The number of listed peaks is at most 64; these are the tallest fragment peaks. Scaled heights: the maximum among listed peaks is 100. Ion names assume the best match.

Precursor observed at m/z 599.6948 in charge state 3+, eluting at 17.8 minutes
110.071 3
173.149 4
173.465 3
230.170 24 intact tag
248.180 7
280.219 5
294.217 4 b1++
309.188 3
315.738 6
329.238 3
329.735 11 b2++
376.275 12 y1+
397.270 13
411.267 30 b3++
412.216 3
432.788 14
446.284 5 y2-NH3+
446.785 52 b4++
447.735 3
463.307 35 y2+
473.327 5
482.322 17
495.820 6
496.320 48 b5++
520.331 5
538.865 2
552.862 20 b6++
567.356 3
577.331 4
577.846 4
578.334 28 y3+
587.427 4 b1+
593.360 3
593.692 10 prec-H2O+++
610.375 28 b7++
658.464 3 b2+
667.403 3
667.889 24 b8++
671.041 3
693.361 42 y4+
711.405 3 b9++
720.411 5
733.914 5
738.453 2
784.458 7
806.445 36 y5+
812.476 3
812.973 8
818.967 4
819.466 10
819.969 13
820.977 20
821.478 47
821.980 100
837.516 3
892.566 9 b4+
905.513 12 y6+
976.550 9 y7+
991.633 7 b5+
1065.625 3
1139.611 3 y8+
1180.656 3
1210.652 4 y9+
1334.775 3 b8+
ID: [+229.1629]-K[+229.1629]AYAVLDDSK[+229.1629] 99%
PTMs: a TMT 6/10/11-plex tag on the N-terminus, a TMT 6/10/11-plex tag on K1 and a TMT 6/10/11-plex tag on K10
Theoretical neutral mass: 1796.0652 Da
Precursor error: -1.5 ppm
Order not fixed by the main ion series: none

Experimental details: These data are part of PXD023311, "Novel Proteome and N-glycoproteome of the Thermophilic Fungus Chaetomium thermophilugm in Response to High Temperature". The origin of the sample is Thermochaetoides thermophila. Sample details: strain: CGMCC 3.17990; material: mycelium; medium: CCM medium; time: 3 days growth; temperature: 30, 50 and 55 °C mixed in one TMT set; fraction: 7. Protein digestion was performed with trypsin. Tandem mass spectra were obtained on Q Exactive Plus by means of HCD fragmentation.